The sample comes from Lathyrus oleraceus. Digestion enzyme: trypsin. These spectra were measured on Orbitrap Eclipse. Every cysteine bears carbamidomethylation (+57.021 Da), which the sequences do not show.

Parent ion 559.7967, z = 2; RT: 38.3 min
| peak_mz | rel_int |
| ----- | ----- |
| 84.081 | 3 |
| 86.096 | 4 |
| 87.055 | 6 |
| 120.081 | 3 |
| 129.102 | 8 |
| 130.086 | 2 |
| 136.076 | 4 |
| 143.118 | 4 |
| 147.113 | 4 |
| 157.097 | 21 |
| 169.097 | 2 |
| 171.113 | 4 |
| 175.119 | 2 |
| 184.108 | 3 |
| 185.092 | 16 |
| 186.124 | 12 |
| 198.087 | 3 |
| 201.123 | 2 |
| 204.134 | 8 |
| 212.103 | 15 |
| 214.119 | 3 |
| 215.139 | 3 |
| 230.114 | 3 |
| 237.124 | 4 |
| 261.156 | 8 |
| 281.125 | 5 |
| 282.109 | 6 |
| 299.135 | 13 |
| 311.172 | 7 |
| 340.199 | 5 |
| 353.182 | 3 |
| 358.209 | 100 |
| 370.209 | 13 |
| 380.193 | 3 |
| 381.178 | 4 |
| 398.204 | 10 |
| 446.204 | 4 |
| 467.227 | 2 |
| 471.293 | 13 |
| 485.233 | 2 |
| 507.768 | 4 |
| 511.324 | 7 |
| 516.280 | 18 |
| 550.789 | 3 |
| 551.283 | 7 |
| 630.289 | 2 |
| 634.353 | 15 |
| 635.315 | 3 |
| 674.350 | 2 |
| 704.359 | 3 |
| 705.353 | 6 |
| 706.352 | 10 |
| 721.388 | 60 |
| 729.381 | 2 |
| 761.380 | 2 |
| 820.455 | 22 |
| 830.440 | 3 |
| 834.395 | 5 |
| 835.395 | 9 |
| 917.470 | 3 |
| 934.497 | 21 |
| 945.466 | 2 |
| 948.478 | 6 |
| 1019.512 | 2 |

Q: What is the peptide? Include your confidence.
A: SPNVSYLPGGK
Confidence: 99%

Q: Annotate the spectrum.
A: 84.081 is imm(K-NH3) | 86.096 is imm(L/I) | 87.055 is imm(N) | 129.102 is y_1-H2O | 130.086 is y_1-NH3 | 136.076 is imm(Y) | 147.113 is y_1 | 157.097 is a_2 | 184.108 is int PN-CO | 185.092 is b_2 | 186.124 is y_2-H2O | 204.134 is y_2 | 212.103 is int PN | 214.119 is int NV | 261.156 is y_3 | 281.125 is b_3-H2O | 282.109 is b_3-NH3 | 299.135 is b_3 | 311.172 is int PNV | 340.199 is y_4-H2O | 358.209 is y_4 | 370.209 is a_4 | 380.193 is b_4-H2O | 381.178 is b_4-NH3 | 398.204 is b_4 | 467.227 is b_5-H2O | 471.293 is y_5 | 485.233 is b_5 | 507.768 is y_10-NH3++ | 516.280 is y_10++ | 550.789 is precursor-H2O++ | 551.283 is precursor-NH3++ | 630.289 is b_6-H2O | 634.353 is y_6 | 674.350 is int PNVSYL | 704.359 is y_7-NH3 | 721.388 is y_7 | 761.380 is b_7 | 820.455 is y_8 | 917.470 is y_9-NH3 | 934.497 is y_9

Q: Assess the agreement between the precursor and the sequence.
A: The error is +1.9 ppm, given a calculated m/z of 559.7957.

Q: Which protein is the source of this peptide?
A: Prohibitin (KIW84_056413, A0A9D4X0K8, Pisum sativum), residues 259 to 269.

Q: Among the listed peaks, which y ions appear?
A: y1, y2, y3, y4, y5, y6, y7, y8, y9 and y10.